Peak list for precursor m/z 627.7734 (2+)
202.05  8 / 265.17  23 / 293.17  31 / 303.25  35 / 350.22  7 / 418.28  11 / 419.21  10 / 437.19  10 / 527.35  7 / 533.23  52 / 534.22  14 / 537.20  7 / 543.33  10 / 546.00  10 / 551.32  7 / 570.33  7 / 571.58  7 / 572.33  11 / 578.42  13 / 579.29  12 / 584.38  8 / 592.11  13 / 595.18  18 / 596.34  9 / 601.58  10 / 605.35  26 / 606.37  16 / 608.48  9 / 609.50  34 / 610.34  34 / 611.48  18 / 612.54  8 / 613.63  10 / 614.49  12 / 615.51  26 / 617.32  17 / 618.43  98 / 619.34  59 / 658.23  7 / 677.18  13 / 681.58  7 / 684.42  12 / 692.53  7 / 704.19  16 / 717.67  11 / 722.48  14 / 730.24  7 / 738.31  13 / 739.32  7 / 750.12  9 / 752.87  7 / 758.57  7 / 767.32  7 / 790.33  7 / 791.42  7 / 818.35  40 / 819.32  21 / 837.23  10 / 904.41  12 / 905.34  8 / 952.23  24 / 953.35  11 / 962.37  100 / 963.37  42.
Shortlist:
1) YEGSWVDDQR (prob. 0.99)
Molecular formula: C54H75N15O20
Cleavages seen: 6 of 9
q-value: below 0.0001
Order not fixed by the main ion series: Y1-E2, W5-V6, Q9-R10
What each peak is:
| m/z | ion |
|---|---|
| 303.25 | y2 |
| 418.28 | y3 |
| 533.23 | y4 |
| 818.35 | y6 |
| 962.37 | y8 |
| 293.17 | b2 |
| 350.22 | b3 |
| 437.19 | b4 |
| 722.48 | b6 |
| 837.23 | b7 |
| 952.23 | b8 |
| 537.20 | y9-H2O^2+ |
| 605.35 | b5-H2O |
| 704.19 | b6-H2O |
| 265.17 | a2 |
| 618.43 | p-H2O^2+ |
| 534.22 | y4 isotope |
| 953.35 | b8 isotope |
| 963.37 | y8 isotope |

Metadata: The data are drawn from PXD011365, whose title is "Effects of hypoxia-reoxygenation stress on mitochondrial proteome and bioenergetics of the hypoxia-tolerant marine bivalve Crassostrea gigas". Species of origin: Magallana gigas. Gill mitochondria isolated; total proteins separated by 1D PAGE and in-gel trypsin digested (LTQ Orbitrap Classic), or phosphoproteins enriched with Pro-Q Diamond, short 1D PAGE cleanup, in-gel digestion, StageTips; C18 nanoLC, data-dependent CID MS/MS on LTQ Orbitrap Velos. Sample conditions: material: gill mitochondria; extract: phosphoprotein-enriched mitochondrial proteins. Proteins were digested with trypsin. Fragment masses are of low resolution, good to about 0.5 m/z.